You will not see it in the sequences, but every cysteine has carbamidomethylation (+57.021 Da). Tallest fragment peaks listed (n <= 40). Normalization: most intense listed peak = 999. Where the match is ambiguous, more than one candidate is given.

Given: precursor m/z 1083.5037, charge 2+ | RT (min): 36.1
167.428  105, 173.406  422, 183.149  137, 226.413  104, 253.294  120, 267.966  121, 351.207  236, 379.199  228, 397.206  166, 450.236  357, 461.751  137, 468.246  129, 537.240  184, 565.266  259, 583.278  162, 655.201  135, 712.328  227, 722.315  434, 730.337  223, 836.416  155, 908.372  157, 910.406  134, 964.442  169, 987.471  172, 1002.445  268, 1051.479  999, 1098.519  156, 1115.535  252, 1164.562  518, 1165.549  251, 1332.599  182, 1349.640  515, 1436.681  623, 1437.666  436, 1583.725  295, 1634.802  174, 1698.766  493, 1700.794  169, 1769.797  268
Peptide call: EGPLADFSGQISEINADQM(ox)K
Certainty: 99%
PTMs: oxidation on M19; Elemental formula: C91H144N24O35S; Calculated monoisotopic mass: 2164.9947 Da; Intensity explained: 71%; Cleavages seen: 10 of 19; From protein: Transcription termination/antitermination protein NusG (nusG, A0A0D8FWQ0); Protein's organism: Ferrimicrobium acidiphilum; Neutral mass: 2164.993 Da
Peak labels: 379.20 -> b4-18, 397.21 -> b4, 450.24 -> b5-18, 468.25 -> b5, 537.24 -> y4, 565.27 -> b6-18, 583.28 -> b6, 712.33 -> b7-18, 722.32 -> y6, 730.34 -> b7, 964.44 -> y8, 987.47 -> y9-64, 1002.45 -> b10, 1051.48 -> y9, 1098.52 -> b11-17, 1115.54 -> b11, 1164.56 -> y10, 1332.60 -> y12-17, 1349.64 -> y12, 1436.68 -> y13, 1583.73 -> y14, 1698.77 -> y15, 1769.80 -> y16

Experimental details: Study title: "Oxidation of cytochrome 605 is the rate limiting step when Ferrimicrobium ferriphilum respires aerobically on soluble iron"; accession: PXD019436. Sample: Ferrimicrobium acidiphilum DSM 19497. Sample details: strain: DSM 19497; material: cells. The peptides result from digestion with trypsin. Setup: Orbitrap Fusion, HCD.